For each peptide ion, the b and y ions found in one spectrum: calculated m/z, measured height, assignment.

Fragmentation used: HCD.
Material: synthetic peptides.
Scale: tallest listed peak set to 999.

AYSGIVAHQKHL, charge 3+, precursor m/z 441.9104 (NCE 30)
132.102:27 [y1]
235.108:243 [b2]
269.161:338 [y2]
322.140:27 [b3]
331.690:54 [y5^2]
367.209:81 [y6^2]
397.256:67 [y3]
416.743:243 [y7^2]
473.285:81 [y8^2]
501.796:216 [y9^2]
525.314:81 [y4]
545.312:999 [y10^2]
626.844:81 [y11^2]
662.373:175 [y5]
733.410:283 [y6]
832.479:162 [y7]

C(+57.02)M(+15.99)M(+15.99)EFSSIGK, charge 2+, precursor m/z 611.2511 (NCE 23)
147.113:150 [y1]
204.134:999 [y2]
308.073:410 [b2]
317.218:210 [y3]
404.250:310 [y4]
455.109:150 [b3]
457.718:40 [y8^2]
491.282:370 [y5]
531.236:180 [y9^2]
584.151:200 [b4]
638.351:340 [y6]
731.220:170 [b5]
767.393:310 [y7]
818.252:110 [b6]
905.284:50 [b7]
914.429:779 [y8]
1018.368:140 [b8]
1061.464:50 [y9]
1075.389:30 [b9]

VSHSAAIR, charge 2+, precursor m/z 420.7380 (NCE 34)
175.119:30 [y1]
187.108:250 [b2]
288.203:80 [y2]
327.688:130 [y6^2]
371.204:280 [y7^2]
654.368:819 [y6]
741.400:999 [y7]

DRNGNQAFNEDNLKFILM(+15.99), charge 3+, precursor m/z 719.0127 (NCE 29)
166.053:999 [y1]
279.137:604 [y2]
343.154:163 [b6^2]
378.673:139 [b7^2]
386.178:23 [b3]
392.221:23 [y3]
452.207:46 [b8^2]
509.228:23 [b9^2]
539.290:70 [y4]
557.243:70 [b5]
573.750:116 [b10^2]
626.816:23 [y10^2]
631.263:23 [b11^2]
667.385:256 [y5]
685.301:232 [b6]
688.285:46 [b12^2]
744.827:93 [b13^2]
756.338:488 [b7]
780.469:93 [y6]
808.874:23 [b14^2]
882.408:279 [b15^2]
894.512:93 [y7]
903.407:302 [b8]
938.950:232 [b16^2]
995.492:70 [b17^2]
1009.539:116 [y8]
1017.450:70 [b9]
1138.581:70 [y9]
1252.624:70 [y10]

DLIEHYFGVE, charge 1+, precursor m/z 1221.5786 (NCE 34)
148.060:20 [y1]
229.118:130 [b2]
247.129:10 [y2]
342.202:160 [b3]
451.219:30 [y4]
471.245:120 [b4]
608.304:999 [b5]
614.282:40 [y5]
751.341:210 [y6]
771.367:669 [b6]
880.384:50 [y7]
918.436:190 [b7]
975.457:200 [b8]
993.468:10 [y8]
1074.526:110 [b9]
1106.552:10 [y9]

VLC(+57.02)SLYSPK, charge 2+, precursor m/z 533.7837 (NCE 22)
213.160:350 [b2]
244.166:40 [y2]
331.198:90 [y3]
373.190:110 [b3]
427.707:280 [y7^2]
484.250:170 [y8^2]
494.261:70 [y4]
573.307:20 [b5]
607.345:40 [y5]
694.377:250 [y6]
736.370:20 [b6]
854.408:999 [y7]
967.492:100 [y8]

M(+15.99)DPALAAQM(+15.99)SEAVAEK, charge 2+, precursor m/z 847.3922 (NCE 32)
147.113:180 [y1]
263.070:629 [b2]
276.155:160 [y2]
347.193:539 [y3]
360.122:320 [b3]
431.159:799 [b4]
446.261:250 [y4]
504.737:20 [y9^2]
517.298:260 [y5]
540.255:20 [y10^2]
544.244:470 [b5]
575.774:30 [y11^2]
615.281:440 [b6]
632.316:70 [y12^2]
646.341:70 [y6]
686.318:130 [b7]
716.361:579 [y14^2]
733.373:290 [y7]
814.376:50 [b8]
880.408:250 [y8]
1008.467:300 [y9]
1079.504:819 [y10]
1150.541:999 [y11]
1248.524:30 [b12]
1263.625:270 [y12]
1334.662:110 [y13]
1431.715:170 [y14]
1546.742:20 [y15]

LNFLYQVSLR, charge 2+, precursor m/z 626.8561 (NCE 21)
175.119:60 [y1]
228.134:569 [b2]
288.203:50 [y2]
383.216:20 [y6^2]
474.303:160 [y4]
488.287:230 [b4]
513.293:210 [y8^2]
570.314:80 [y9^2]
602.362:360 [y5]
651.350:100 [b5]
765.425:999 [y6]
779.409:50 [b6]
878.509:529 [y7]
965.509:20 [b8]
1025.578:599 [y8]
1078.593:10 [b9]
1139.621:50 [y9]

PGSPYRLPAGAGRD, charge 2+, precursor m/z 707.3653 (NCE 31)
155.081:190 [b2]
242.114:480 [b3]
290.146:120 [y2]
339.166:100 [b4]
456.754:110 [y9^2]
502.230:390 [b5]
586.812:999 [y11^2]
630.328:430 [y12^2]
643.316:130 [y7]
658.839:280 [y13^2]
912.501:150 [y9]
1075.564:50 [y10]
1172.617:80 [y11]

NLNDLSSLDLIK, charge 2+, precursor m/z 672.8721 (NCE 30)
147.113:160 [y1]
228.134:649 [b2]
260.197:90 [y2]
342.177:70 [b3]
373.281:110 [y3]
457.204:150 [b4]
488.308:130 [y4]
570.288:50 [b5]
601.392:80 [y5]
688.424:240 [y6]
775.456:799 [y7]
888.540:390 [y8]
1003.567:400 [y9]
1117.610:999 [y10]

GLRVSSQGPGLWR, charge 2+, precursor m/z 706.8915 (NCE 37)
171.113:200 [b2]
175.119:999 [y1]
327.214:270 [b3]
361.198:120 [y2]
628.357:130 [y5]
685.378:360 [y6]
728.405:110 [b7]
785.426:170 [b8]
813.437:130 [y7]
900.469:310 [y8]
939.501:220 [b10]
987.501:609 [y9]
1052.585:300 [b11]
1086.569:360 [y10]
1238.664:120 [b12]

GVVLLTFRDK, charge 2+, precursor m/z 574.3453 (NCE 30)
147.113:250 [y1]
157.097:230 [b2]
256.166:869 [b3]
262.140:50 [y2]
333.682:20 [y5^2]
369.250:290 [b4]
390.224:100 [y6^2]
418.241:40 [y3]
446.766:310 [y7^2]
482.334:60 [b5]
496.300:490 [y8^2]
565.309:250 [y4]
666.357:849 [y5]
779.441:999 [y6]
886.551:30 [b8]
892.525:659 [y7]
991.594:230 [y8]
1001.578:60 [b9]